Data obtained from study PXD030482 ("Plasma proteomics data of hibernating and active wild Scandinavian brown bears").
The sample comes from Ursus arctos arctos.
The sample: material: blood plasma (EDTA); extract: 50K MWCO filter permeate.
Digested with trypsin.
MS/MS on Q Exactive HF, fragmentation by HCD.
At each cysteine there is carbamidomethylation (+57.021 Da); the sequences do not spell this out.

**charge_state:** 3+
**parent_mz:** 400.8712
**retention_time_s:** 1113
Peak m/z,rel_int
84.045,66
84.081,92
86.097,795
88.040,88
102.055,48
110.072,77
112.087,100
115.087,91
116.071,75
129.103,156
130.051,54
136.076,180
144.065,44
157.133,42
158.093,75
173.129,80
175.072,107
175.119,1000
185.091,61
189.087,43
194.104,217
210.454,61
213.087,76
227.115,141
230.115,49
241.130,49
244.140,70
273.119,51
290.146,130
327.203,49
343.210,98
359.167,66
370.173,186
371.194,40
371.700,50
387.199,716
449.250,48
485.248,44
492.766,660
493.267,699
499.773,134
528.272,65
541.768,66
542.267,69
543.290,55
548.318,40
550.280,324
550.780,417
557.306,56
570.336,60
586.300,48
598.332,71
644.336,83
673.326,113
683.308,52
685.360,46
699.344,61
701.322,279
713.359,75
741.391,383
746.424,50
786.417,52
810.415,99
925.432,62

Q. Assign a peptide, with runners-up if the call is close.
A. DSTRPSGIPDR
ID confidence: very strong

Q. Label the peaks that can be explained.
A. 86.097 is Imm-L/I, 88.040 is a1, 112.087 is Imm-R-NH3, 158.093 is y1-NH3, 175.072 is a2, 175.119 is y1, 185.091 is internal PS, 189.087 is internal ST, 194.104 is y3^2, 213.087 is internal PD, 273.119 is y2-NH3, 290.146 is y2, 370.173 is y3-NH3, 387.199 is y3, 449.250 is y8^2, 499.773 is y9^2, 543.290 is y10^2, 557.306 is y5, 644.336 is y6, 673.326 is a7, 683.308 is b7-H2O, 701.322 is b7, 741.391 is y7